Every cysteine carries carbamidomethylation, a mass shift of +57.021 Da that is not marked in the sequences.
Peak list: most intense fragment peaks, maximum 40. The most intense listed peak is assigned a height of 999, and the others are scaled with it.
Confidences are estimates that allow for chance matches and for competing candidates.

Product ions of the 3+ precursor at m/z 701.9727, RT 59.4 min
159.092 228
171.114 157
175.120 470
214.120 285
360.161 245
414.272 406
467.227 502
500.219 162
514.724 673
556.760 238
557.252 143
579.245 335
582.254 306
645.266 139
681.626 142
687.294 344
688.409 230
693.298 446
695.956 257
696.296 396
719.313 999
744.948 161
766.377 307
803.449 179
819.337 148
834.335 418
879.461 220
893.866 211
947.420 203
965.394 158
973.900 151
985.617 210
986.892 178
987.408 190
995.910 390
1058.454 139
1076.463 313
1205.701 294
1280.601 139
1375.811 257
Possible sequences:
- LGFTQSQIDEIDHDYER plus a calcium ion in place of two protons (+37.947 Da), site not determined | strong, 90%
Neutral mass: 2102.896 Da
Peak assignments: 171.114: b(2), 175.120: y(1), 360.161: y(5)++, 467.227: y(3), 582.254: y(4), 645.266: y(15)+++, 696.296: precursor-NH3+++, 719.313: y(5), 819.337: b(14)++, 834.335: y(6), 893.866: y(14)++, 947.420: y(7), 965.394: b(16)++, 987.408: y(16)-NH3++, 995.910: y(16)++, 1058.454: y(8)-H2O, 1076.463: y(8)

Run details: Sample source (organism): Homo sapiens. Recorded for this sample: strain: HEK293T; material: cells; genotype: overexpression of Flag-tagged human RIPK1; treatment: anti-Flag pull-down of Flag-RIPK1; extract: anti-Flag immunoprecipitate, in-gel tryptic digest. enzyme=trypsin. Instrument used: Orbitrap Fusion. Fragmentation used: HCD.